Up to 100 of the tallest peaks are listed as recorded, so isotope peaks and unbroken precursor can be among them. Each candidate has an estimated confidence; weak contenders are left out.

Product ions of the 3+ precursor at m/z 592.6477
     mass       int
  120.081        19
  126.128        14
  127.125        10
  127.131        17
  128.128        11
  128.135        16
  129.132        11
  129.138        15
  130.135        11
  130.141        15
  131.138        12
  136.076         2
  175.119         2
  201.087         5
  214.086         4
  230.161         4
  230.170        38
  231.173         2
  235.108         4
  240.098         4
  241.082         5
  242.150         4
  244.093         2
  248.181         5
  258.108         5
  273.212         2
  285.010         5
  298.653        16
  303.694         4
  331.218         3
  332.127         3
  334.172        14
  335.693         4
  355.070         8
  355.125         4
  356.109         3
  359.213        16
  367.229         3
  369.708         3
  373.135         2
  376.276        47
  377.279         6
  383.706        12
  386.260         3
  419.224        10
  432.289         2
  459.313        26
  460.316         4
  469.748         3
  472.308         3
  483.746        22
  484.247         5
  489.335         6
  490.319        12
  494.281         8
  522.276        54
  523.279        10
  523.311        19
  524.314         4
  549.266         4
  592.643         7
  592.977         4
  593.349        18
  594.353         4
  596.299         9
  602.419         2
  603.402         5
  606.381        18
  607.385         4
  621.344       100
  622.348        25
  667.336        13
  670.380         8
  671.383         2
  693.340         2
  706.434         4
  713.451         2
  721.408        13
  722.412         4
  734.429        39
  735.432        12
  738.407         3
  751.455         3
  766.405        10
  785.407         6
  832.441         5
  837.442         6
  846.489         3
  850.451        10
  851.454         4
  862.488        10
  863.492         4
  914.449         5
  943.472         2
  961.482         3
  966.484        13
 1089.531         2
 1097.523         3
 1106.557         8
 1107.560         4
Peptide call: [+229.1629]-EYVIQEDFM[+15.9949]K[+229.1629]
ID confidence: almost certain, 99%
Not ruled out: none
Formula: C75[13C]8H128N14[15N]2O24S; Precursor error: -0.3 ppm; Intensity explained: 72%; Backbone bonds with an ion: 9 of 9; Neutral mass: 1774.921 Da; Residues whose order the peaks leave open: none
Ions assigned: y1 = 376.28; y2 = 523.31; y3 = 670.38; y3++ = 335.69; y4 = 785.41; y5 = 914.45; b1 = 359.21; b2 = 522.28; b3 = 621.34; b4 = 734.43; b5 = 862.49; b7 = 1106.56; y2-CH4SO = 459.31; y3-CH4SO = 606.38; y3-CH4SO++ = 303.69; y4-CH4SO = 721.41; y5-CH4SO = 850.45; b7-NH3 = 1089.53; a1 = 331.22; a2 = 494.28; a4 = 706.43; precursor+++ = 592.64; internal-QE-H2O = 240.10; internal-IQ = 242.15; internal-QE = 258.11; internal-QED-H2O = 355.13; internal-QED = 373.14; immonium F = 120.08; immonium Y = 136.08; cleaved tag = 230.17; tag reporter = 126.13; tag reporter = 127.13; tag reporter = 127.13; tag reporter = 128.13; tag reporter = 128.14; tag reporter = 129.13; tag reporter = 129.14; tag reporter = 130.14; tag reporter = 130.14; tag reporter = 131.14; cleaved tag 13C = 231.17; y1 13C = 377.28; y2-CH4SO 13C = 460.32; b2 13C = 523.28; y2 13C = 524.31; precursor+++ 13C = 592.98; y3-CH4SO 13C = 607.39; b3 13C = 622.35; y3 13C = 671.38; y4-CH4SO 13C = 722.41; b4 13C = 735.43; y5-CH4SO 13C = 851.45; b5 13C = 863.49; b7 13C = 1107.56

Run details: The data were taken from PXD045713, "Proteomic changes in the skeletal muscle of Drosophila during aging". The sample was prepared from Drosophila melanogaster. Peptides were produced with trypsin as the protease. Spectra from Orbitrap Fusion, fragmentation method HCD.